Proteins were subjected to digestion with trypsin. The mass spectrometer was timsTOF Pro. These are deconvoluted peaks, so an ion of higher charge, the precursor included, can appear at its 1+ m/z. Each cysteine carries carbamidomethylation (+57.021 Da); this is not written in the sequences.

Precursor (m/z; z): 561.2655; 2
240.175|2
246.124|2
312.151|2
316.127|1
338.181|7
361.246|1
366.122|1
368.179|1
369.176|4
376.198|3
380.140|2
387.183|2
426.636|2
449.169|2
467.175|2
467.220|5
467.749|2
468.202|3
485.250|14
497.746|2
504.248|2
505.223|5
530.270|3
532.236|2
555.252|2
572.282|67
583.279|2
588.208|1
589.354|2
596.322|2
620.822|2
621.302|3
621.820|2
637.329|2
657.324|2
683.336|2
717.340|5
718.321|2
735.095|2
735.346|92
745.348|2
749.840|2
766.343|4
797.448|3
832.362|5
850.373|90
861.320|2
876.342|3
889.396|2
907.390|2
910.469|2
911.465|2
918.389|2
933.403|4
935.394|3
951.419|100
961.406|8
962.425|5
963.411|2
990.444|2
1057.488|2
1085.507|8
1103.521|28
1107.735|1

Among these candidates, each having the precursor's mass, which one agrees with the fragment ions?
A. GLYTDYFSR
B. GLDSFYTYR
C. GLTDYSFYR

C; GLTDYSFYR. Matched b and y fragment ions: 2 for A, 2 for B and 8 for C.

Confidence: 99%
Peaks accounted for: 338.181: y(2); 368.179: y(5)²⁺; 369.176: b(4)-H2O; 387.183: b(4); 467.175: internal TDYS; 485.250: y(3); 532.236: b(5)-H2O; 555.252: y(4)-NH3; 572.282: y(4); 717.340: y(5)-H2O; 718.321: y(5)-NH3; 735.346: y(5); 766.343: b(7)-H2O; 832.362: y(6)-H2O; 850.373: y(6); 933.403: y(7)-H2O; 951.419: y(7)